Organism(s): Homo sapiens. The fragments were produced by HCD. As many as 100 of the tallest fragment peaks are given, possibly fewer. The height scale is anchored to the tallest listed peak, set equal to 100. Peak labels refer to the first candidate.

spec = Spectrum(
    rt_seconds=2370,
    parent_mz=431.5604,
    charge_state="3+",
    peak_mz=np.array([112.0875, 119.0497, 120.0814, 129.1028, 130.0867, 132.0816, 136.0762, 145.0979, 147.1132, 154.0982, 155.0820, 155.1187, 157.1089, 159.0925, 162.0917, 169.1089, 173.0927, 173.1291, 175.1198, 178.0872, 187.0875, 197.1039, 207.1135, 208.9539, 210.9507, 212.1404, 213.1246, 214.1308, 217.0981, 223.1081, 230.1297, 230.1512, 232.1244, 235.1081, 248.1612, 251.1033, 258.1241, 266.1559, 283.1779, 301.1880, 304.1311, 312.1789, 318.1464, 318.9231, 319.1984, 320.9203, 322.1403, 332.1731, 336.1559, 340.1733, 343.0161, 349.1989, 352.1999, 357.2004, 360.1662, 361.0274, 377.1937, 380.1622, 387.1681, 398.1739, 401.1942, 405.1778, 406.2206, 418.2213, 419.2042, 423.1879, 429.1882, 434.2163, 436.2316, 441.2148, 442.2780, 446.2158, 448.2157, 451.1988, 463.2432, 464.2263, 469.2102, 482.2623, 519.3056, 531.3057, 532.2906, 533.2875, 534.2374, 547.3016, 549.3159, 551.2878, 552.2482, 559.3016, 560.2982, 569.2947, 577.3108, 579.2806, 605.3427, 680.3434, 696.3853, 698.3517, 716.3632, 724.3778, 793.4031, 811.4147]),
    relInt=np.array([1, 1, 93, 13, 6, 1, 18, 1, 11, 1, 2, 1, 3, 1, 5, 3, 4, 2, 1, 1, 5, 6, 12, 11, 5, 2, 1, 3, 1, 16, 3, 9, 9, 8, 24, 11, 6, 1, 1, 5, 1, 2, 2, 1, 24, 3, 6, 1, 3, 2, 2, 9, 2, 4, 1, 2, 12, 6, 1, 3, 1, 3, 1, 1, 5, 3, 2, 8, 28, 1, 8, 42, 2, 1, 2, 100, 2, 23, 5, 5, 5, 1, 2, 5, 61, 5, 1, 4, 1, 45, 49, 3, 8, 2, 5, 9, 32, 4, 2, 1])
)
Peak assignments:
112.0875 R-NH3 immonium
120.0814 F immonium
129.1028 y1-H2O
130.0867 y1-NH3
136.0762 Y immonium
145.0979 int(AT-CO)
147.1132 y1
155.0820 int(AT-H2O)
173.0927 int(AT)
197.1039 b2-NH3
207.1135 int(FS-CO)
214.1308 b2
217.0981 int(FS-H2O)
223.1081 int(YS-CO)
230.1512 y2-H2O
235.1081 int(FS)
248.1612 y2
251.1033 int(YS)
301.1880 y3-H2O
304.1311 int(SYA-H2O)
318.1464 int(YAT-H2O)
319.1984 y3
322.1403 int(SYA)
336.1559 int(YAT)
349.1989 a3
360.1662 b3-NH3
377.1937 b3
380.1622 int(FSY-H2O)
398.1739 int(FSY)
406.2206 y7-H2O 2+
423.1879 int(SYAT)
436.2316 a4
446.2158 b4-H2O
464.2263 b4
469.2102 int(FSYA)
482.2623 y4
549.3159 a5
551.2878 y5-H2O
559.3016 b5-H2O
569.2947 y5
577.3108 b5
696.3853 a6
698.3517 y6-H2O
716.3632 y6
724.3778 b6
793.4031 b7-H2O
811.4147 b7
Putative IDs:
#1 RGYSIFSYATK - 99%
Chemical formula: C60H89N15O17
Monoisotopic mass: 1291.6561 Da
Precursor error: +2.5 ppm
Cleavages seen: 9 of 10
Source protein: C-reactive protein (CRP, P02741)
Observed mass: 1291.659 Da